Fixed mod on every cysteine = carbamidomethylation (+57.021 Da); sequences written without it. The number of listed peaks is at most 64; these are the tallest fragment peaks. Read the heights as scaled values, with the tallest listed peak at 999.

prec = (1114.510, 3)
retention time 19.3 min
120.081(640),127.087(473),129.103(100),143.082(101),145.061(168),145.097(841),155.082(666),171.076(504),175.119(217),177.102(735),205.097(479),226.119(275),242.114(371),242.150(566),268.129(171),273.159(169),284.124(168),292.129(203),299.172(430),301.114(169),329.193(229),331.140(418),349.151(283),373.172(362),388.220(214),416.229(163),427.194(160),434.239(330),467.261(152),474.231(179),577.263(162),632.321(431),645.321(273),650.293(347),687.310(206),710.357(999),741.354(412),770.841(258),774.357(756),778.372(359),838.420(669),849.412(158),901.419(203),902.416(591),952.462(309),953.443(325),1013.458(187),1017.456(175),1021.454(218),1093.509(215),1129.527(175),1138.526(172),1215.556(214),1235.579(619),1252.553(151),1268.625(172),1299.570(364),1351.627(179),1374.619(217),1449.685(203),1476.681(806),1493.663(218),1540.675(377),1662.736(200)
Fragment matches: none made
Best hit: none found
Observed mass: 3340.508 Da

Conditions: Sample organism: Homo sapiens. The sample: material: Achilles tendon; extract: fascicle (laser capture). Peptides were generated by digestion with trypsin. Instrument used: Q Exactive.